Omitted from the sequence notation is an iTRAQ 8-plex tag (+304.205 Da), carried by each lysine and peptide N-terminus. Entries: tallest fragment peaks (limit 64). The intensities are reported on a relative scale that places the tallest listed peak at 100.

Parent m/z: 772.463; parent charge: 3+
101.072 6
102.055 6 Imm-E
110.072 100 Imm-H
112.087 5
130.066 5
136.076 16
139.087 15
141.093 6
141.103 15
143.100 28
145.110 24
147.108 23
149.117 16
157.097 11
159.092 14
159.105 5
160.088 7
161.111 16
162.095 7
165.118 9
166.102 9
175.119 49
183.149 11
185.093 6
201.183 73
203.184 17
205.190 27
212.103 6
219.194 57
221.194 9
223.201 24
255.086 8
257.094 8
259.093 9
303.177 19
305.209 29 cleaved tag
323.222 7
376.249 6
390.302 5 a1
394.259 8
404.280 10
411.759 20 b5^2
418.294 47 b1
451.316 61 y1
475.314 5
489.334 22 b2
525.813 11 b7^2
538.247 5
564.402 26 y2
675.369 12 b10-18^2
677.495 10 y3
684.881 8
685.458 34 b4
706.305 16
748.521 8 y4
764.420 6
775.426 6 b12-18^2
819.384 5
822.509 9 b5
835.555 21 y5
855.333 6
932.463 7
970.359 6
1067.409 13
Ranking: {"IAPVHIDTESISALIK": "confident"}
Mods: only the fixed ones; Explained intensity: 39%; Bond coverage: 10 of 15; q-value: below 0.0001; Neutral mass: 2314.367 Da

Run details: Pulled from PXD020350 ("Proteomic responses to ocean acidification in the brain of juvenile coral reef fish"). Sample origin: Acanthochromis polyacanthus. The sample: material: whole brain; time: juvenile, 5 weeks old; extract: protein, tryptic peptides, SCX fractionated; mixed channels: control and elevated CO2 (short-term, long-term, inter-generational) for sensitive and tolerant parental phenotypes. For digestion, trypsin was used. Mass spectrometer: Q Exactive HF.